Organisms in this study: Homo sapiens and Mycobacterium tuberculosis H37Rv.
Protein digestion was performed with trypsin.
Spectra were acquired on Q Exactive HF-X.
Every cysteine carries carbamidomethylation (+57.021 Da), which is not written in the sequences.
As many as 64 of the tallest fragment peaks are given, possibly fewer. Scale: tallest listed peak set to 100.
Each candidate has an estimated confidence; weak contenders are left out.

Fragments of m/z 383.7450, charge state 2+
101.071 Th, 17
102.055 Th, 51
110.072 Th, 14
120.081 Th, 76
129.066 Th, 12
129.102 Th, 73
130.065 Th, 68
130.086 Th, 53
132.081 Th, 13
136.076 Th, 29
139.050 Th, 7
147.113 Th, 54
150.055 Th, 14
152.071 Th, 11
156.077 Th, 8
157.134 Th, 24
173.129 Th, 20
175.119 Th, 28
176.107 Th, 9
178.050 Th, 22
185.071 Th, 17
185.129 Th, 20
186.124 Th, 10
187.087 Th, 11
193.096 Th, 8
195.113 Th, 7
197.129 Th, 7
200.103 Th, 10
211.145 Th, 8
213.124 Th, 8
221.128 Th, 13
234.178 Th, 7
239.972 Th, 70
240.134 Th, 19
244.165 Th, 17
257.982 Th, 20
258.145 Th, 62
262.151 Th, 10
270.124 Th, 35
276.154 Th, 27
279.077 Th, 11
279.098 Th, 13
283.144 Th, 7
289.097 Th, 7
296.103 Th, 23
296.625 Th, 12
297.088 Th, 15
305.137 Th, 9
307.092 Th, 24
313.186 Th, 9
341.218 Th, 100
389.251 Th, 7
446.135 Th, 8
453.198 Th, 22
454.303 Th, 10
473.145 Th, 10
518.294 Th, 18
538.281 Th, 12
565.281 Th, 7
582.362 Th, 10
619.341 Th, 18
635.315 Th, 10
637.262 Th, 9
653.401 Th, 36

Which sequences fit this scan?
IAQLPPK
Confidence: confident
Close rivals: nothing close

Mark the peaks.
imm. Q = 101.071 | y1-18 = 129.102 | y1-17 = 130.086 | y1 = 147.113 | a2 = 157.134 | b2 = 185.129 | y2 = 244.165 | b3 = 313.186 | y3 = 341.218 | y4 = 454.303 | y5 = 582.362 | y6 = 653.401